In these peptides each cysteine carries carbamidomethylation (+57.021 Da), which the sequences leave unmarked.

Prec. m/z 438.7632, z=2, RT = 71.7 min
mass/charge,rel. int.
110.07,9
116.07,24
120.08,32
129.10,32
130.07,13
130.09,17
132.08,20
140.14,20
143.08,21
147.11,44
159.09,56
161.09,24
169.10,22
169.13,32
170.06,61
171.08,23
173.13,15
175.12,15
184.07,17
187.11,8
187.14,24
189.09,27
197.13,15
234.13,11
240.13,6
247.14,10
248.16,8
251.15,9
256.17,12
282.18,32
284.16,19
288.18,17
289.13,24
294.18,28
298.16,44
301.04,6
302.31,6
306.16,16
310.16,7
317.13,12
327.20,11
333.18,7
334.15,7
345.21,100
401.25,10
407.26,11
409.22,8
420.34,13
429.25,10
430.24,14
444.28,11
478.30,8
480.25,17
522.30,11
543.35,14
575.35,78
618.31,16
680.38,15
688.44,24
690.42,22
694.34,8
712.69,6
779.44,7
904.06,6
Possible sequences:
#1 STLPAIFK, confident
Modified residues: none; Calculated monoisotopic mass: 875.5117 Da; Mass error: +0.2 ppm; From protein: U3 small nucleolar RNA-associated protein 10 (A0A0F7SYG8); Location: 1739-1746
Fragment matches:
147.11	y1
294.18	y2
407.26	y3
478.30	y4
575.35	y5
288.18	y5++
688.44	y6
189.09	b2
129.10	y1-H2O
130.09	y1-NH3
171.08	b2-H2O
284.16	b3-H2O
161.09	a2
282.18	int. LPA
429.25	int. PAIF
120.08	imm. F
Looks chimeric with: WFVVPTK (2+), giving y2 248.16, b2 334.15, y3 345.21, y4 444.28, y5 543.35, y6 690.42

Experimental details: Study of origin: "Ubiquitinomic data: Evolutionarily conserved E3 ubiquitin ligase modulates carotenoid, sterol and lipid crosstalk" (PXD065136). The origin of the sample is Phaffia rhodozyma. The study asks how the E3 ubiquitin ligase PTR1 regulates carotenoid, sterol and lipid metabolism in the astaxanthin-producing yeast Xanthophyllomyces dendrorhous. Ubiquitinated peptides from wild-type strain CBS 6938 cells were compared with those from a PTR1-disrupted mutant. Experimental condition: strain: CBS 6938; material: cells; time: 12 h culture; extract: K-ε-GG ubiquitin remnant peptide enrichment. The digesting enzyme was trypsin. The instrument was Q Exactive HF-X, and the fragmentation method was HCD.